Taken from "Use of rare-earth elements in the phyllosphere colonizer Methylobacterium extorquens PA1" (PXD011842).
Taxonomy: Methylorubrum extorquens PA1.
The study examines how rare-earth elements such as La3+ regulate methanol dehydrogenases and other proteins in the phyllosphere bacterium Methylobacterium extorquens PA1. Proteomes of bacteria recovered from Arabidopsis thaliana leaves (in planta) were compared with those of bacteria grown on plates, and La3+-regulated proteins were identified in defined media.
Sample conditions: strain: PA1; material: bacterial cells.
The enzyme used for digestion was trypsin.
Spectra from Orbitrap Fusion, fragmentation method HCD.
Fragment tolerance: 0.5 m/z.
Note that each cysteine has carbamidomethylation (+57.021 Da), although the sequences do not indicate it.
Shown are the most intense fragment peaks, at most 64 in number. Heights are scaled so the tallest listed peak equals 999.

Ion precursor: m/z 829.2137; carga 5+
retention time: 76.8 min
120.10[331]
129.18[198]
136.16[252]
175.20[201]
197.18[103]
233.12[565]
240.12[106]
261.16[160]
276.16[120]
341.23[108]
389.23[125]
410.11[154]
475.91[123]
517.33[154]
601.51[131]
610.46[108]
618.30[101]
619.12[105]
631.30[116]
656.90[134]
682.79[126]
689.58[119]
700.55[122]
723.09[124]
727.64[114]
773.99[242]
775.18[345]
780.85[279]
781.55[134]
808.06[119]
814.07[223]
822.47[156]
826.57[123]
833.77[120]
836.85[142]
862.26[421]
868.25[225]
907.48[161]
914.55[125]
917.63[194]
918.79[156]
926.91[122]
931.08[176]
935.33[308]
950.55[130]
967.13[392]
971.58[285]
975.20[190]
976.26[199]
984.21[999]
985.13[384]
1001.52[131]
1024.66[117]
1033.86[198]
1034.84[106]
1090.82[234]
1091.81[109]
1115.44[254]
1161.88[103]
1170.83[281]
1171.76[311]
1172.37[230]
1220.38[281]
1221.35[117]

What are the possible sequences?
LFQQLGLMTAKPVLYVCNVDEGDADKGNDKSQAVFDR (prob. 0.99)

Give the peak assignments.
ion	m/z
imm F	120.10
imm Y	136.16
y1	175.20
a2	233.12
b2	261.16
b3	389.23
y8(2+)	475.91
b4	517.33
y19(3+)	689.58
y20(3+)	727.64
y21(3+)	780.85
y7	822.47
y16(2+) or y23-H2O(3+)	862.26
y23(3+)	868.25
b8-NH3	914.55
y8	950.55
y18(2+)	984.21
y19(2+)	1033.86
y20(2+)	1090.82
y21(2+)	1170.83
y32(3+)	1171.76
y22(2+)	1220.38

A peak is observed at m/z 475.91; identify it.
Assignment for m/z 475.91: y8(2+), i.e. the last 8 residues (KSQAVFDR), charge 2+.

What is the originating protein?
Ribosome-binding ATPase YchF (ychF, A0AAX3W8B4), residues 191 to 227.